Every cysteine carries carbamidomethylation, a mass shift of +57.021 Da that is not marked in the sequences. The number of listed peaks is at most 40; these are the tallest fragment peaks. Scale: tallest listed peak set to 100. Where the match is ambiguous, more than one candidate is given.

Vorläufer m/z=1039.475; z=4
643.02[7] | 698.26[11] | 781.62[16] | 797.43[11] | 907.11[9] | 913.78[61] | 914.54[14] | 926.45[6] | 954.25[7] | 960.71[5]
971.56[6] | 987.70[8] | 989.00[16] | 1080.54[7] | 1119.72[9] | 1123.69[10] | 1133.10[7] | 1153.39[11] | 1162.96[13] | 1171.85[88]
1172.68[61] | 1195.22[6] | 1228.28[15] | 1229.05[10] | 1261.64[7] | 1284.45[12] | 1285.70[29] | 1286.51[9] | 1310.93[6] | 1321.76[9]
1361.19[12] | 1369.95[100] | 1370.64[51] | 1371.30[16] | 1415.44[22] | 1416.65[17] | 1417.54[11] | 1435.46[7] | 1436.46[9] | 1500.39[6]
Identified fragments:
1123.69 → y20++
1171.85 → y21++
1321.76 → y24++
1369.95 → y25++
913.78 → y25+++
1435.46 → y26++
1500.39 → y27++
1310.93 → y35+++
698.26 → b6+
797.43 → b7+
926.45 → b8+
1284.45 → b11+
643.02 → b11++
1415.44 → b12+
1371.30 → b25++
1361.19 → y25-H2O++
What it could be:
1) SHCIAEVENDEMPADLPSLAADFVESKDVCKN[Deamidated]YAEAK as its M+1 isotope (prob. 0.50)
2) SHCIAEVEN[Deamidated]DEMPADLPSLAADFVESKDVCKNYAEAK as its M+1 isotope (prob. 0.35)
Protein's organism: Homo sapiens; Neutral mass: 4153.871 Da (M+1 peak)

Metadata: The analysed material came from Homo sapiens. The enzyme used for digestion was trypsin. Which instrument and fragmentation? LTQ Orbitrap Velos and CID. MS2 resolution: low (0.5 m/z tolerance).